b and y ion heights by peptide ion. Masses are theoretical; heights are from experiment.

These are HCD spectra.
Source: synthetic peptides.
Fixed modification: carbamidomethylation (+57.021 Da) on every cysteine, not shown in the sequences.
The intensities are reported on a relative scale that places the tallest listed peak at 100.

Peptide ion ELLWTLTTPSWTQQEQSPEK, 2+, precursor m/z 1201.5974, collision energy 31
147.113 2 y1
243.134 30 b2
276.155 1 y2
356.218 24 b3
373.208 16 y3
460.240 13 y4
542.297 11 b4
588.299 6 y5
643.345 13 b5
717.341 13 y6
722.839 8 y12^2+
756.429 5 b6
773.363 1 y13^2+
845.400 10 y7
973.458 7 y8
1074.506 15 y9
1260.585 8 y10
1347.618 6 y11
1444.670 100 y12
1545.718 21 y13
1646.766 22 y14
1759.850 7 y15
1860.897 5 y16

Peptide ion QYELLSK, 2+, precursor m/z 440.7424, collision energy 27
147.113 28 y1
234.145 100 y2
292.129 3 b2
347.229 66 y3
376.713 3 y6^2+
421.172 3 b3
460.313 51 y4
534.256 1 b4
589.356 58 y5
734.372 4 b6
752.419 14 y6

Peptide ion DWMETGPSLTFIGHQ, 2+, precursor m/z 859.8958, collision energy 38
147.076 37 y1
284.135 31 y2
302.114 100 b2
341.157 41 y3
433.154 8 b3
454.241 17 y4
562.197 3 b4
601.309 15 y5
702.357 12 y6
815.441 5 y7
902.473 5 y8
999.526 6 y9
1056.547 8 y10
1157.595 5 y11

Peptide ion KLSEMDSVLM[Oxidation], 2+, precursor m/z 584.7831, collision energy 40
166.053 100 y1
242.186 3 b2
279.137 34 y2
329.218 3 b3
458.261 3 b4
589.301 5 b5
704.328 6 b6
791.360 6 b7
890.429 5 b8

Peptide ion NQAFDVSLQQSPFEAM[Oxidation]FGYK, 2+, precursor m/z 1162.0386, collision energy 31
147.113 8 y1
243.109 100 b2
310.176 6 y2
314.146 87 b3
367.198 14 y3
461.214 15 b4
514.266 24 y4
576.241 25 b5
661.301 15 y5
675.310 16 b6
732.339 25 y6
861.381 14 y7
1105.502 61 y9
1192.534 43 y10
1320.593 19 y11
1448.651 8 y12
1561.736 8 y13
1648.768 28 y14

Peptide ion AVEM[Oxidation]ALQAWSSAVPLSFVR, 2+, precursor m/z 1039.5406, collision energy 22
175.119 3 y1
274.187 2 y2
421.256 4 y3
447.191 2 b4
508.288 5 y4
518.228 6 b5
631.312 10 b6
718.425 100 y6
759.371 10 b7
817.493 12 y7
830.408 19 b8
888.530 6 y8
889.967 2 y16^2+
954.488 3 y17^2+
975.562 11 y9
1016.487 16 b9
1062.594 23 y10
1103.519 8 b10
1190.551 3 b11
1248.674 23 y11
1261.588 7 b12
1319.711 15 y12
1360.657 43 b13
1447.769 11 y13
1560.853 3 y14
1570.793 2 b15
1631.890 1 y15

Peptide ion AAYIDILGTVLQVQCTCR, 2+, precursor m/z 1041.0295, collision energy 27
175.119 10 y1
306.145 51 b3
335.150 9 y2
419.229 21 b4
436.197 10 y3
534.256 76 b5
596.228 36 y4
647.340 78 b6
724.286 55 y5
760.424 28 b7
817.445 9 b8
823.355 47 y6
918.493 8 b9
951.414 55 y7
1017.562 5 b10
1064.498 88 y8
1163.566 26 y9
1264.614 23 y10
1321.635 100 y11
1434.719 36 y12
1662.830 8 y14

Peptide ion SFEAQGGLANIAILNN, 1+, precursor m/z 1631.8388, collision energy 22
771.436 17 y7
790.373 9 b8
842.473 12 y8
861.410 16 b9
975.453 24 b10
1012.579 8 y10
1069.600 17 y11
1088.537 100 b11
1159.574 51 b12
1197.659 11 y12
1268.696 7 y13
1272.658 98 b13
1385.742 58 b14
1499.785 23 b15

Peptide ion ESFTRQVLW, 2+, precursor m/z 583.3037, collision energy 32
205.097 100 y1
217.082 7 b2
318.181 40 y2
375.182 6 b6^2+
424.717 3 b7^2+
621.299 12 b5
701.409 8 y5
749.358 32 b6
848.426 88 b7
949.525 25 y7
961.510 98 b8
1036.557 7 y8

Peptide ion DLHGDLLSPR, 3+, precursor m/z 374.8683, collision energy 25
136.589 2 y2^2+
175.119 17 y1
180.106 4 y3^2+
236.648 2 y4^2+
269.616 2 b5^2+
272.172 29 y2
359.204 100 y3
366.177 7 b3
423.199 6 b4
472.288 16 y4
538.226 36 b5
651.310 55 b6
764.394 4 b7

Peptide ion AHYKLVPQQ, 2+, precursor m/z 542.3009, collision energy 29
147.076 31 y1
209.103 56 b2
275.135 7 y2
372.188 100 y3
405.237 8 b7^2+
469.266 31 b8^2+
471.256 5 y4
500.262 6 b4
506.782 23 y8^2+
613.346 23 b5
712.414 93 b6
809.467 3 b7
875.499 39 y7
937.525 22 b8

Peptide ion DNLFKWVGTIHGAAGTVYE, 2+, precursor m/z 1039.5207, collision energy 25
148.060 7 y1
230.077 25 b2
311.124 19 y2
343.161 59 b3
490.230 42 b4
568.261 8 y5
618.325 12 b5
639.298 12 y6
710.336 7 y7
755.894 29 b14^2+
767.357 22 y8
784.404 17 b15^2+
794.910 15 y15^2+
804.404 31 b6
834.928 54 b16^2+
868.444 20 y16^2+
884.462 93 b17^2+
903.472 51 b7
904.416 61 y9
924.986 15 y17^2+
960.494 8 b8
965.994 100 b18^2+
982.007 41 y18^2+
1017.500 32 y10
1061.542 10 b9
1174.625 20 b10
1175.569 59 y12
1274.638 22 y13
1311.684 15 b11
1460.717 17 y14

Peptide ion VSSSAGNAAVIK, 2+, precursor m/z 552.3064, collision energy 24
147.113 13 y1
187.108 60 b2
260.197 17 y2
274.140 3 b3
359.265 8 y3
361.172 4 b4
372.224 5 y8^2+
415.740 6 y9^2+
430.302 7 y4
432.209 12 b5
459.256 31 y10^2+
501.340 6 y5
502.772 14 y11^2+
615.382 10 y6
672.404 95 y7
674.310 1 b8
743.441 50 y8
745.348 3 b9
830.473 44 y9
844.416 3 b10
917.505 100 y10
957.500 2 b11
1004.537 43 y11